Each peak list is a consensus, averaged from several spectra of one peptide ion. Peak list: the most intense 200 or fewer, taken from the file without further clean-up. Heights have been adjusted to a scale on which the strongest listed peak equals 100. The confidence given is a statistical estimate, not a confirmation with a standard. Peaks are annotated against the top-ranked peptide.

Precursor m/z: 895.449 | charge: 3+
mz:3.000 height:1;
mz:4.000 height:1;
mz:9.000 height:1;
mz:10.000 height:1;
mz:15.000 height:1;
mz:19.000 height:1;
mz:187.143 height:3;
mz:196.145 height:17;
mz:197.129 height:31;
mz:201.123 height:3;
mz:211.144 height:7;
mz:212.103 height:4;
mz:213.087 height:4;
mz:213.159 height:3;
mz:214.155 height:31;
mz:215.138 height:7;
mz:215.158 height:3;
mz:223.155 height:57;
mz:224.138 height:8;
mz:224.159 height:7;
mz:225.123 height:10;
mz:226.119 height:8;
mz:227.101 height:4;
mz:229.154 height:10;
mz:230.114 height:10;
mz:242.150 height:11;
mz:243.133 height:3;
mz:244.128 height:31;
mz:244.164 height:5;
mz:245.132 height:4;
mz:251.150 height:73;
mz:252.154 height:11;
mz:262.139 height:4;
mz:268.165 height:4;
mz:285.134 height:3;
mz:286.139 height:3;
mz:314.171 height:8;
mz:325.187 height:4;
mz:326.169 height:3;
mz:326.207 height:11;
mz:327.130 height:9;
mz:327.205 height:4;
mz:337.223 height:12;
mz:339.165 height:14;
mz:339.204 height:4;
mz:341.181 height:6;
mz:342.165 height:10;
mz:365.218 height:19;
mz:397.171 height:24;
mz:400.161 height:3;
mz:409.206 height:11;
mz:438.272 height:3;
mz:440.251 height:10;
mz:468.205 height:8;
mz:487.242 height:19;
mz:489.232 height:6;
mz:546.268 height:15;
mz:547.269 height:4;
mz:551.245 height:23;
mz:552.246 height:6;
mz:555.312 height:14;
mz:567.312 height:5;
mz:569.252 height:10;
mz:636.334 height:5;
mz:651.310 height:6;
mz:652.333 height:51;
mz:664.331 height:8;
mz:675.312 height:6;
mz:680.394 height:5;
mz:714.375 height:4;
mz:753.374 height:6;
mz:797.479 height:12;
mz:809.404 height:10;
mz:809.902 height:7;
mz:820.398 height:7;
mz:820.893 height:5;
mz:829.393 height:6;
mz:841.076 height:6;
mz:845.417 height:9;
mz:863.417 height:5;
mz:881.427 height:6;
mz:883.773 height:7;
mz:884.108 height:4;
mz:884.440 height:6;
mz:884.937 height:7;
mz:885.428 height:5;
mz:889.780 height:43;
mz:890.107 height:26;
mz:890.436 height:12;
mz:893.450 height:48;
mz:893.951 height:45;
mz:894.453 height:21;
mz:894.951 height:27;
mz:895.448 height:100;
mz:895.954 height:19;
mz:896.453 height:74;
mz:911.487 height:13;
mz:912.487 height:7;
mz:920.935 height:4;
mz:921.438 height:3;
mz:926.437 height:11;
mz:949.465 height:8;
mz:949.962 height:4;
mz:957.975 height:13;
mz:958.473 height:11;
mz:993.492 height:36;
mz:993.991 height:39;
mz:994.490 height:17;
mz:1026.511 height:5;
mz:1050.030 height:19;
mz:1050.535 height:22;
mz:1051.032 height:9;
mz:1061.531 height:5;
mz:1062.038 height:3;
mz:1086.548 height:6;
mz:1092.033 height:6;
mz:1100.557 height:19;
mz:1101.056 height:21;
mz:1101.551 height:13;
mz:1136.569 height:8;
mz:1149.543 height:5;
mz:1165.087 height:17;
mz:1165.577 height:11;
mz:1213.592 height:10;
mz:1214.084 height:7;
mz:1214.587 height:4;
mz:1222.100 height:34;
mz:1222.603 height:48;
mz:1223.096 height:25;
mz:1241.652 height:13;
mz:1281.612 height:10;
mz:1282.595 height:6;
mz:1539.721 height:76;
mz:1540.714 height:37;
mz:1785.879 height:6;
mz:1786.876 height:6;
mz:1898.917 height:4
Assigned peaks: 262.139: y2 +DK, 409.206: y3 +F, 546.268: y4 +H, 675.312: y5 +E, 845.417: y7 +GL, 487.242: y8^2+ +Q, 1086.548: y9 +I, 809.404: y13^2+, 1785.879: y15 +PA, 893.450: y15^2+, 957.975: y16^2+ +E, 993.492: y17^2+ +A, 1050.030: y18^2+ +I, 1100.557: y19^2+ +T, 1222.100: y22^2+ +N(deam)GA, 242.150: b2 +QL, 244.128: y2-H2O, 949.465: y16-NH3^2+, 1092.033: y19-NH3^2+, 1213.592: y22-NH3^2+, 224.138: b2-H2O, 225.123: b2-NH3, 339.165: b3-H2O, 397.171: b4-NH3, 468.205: b5-NH3, 569.252: b6-NH3, 753.374: b8-NH3, 881.427: b9-H2O, 1061.531: b20-NH3^2+, 214.155: a2, 889.780: precursor-NH3^3+, 895.448: precursor^3+, 187.143: int TI-CO, 197.129: int TI-H2O, 212.103: int GAT-H2O, 215.138: int TI, 227.101: int EP, 230.114: int GAT, 243.133: int LE, 285.134: int HF, 286.139: int LN(deam)G, 314.171: int IAE, 400.161: int HFD, 215.158: a2 isotope, 245.132: y2-H2O isotope, 547.269: y4 isotope, 809.902: y13^2+ isotope, 890.107: precursor-NH3^3+ isotope, 890.436: precursor-NH3^3+ 2nd isotope, 893.951: y15^2+ isotope, 894.453: y15^2+ 2nd isotope, 894.951: y15^2+ 3rd isotope, 949.962: y16-NH3^2+ isotope, 958.473: y16^2+ isotope, 993.991: y17^2+ isotope, 994.490: y17^2+ 2nd isotope, 1050.535: y18^2+ isotope, 1051.032: y18^2+ 2nd isotope, 1062.038: b20-NH3^2+ isotope, 1101.056: y19^2+ isotope, 1101.551: y19^2+ 2nd isotope, 1214.084: y22-NH3^2+ isotope, 1214.587: y22-NH3^2+ 2nd isotope, 1222.603: y22^2+ isotope, 1223.096: y22^2+ 2nd isotope, 1786.876: y15 isotope
First choice: QLN(deam)GATIAEPAPYRDIQGLEHFDK
Reliability: 0.99
Runners-up: none in contention
Calculated mass: 2683.3242 Da; Share of listed intensity explained: 56%

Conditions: The sample comes from Escherichia coli. MS/MS fragmentation: HCD.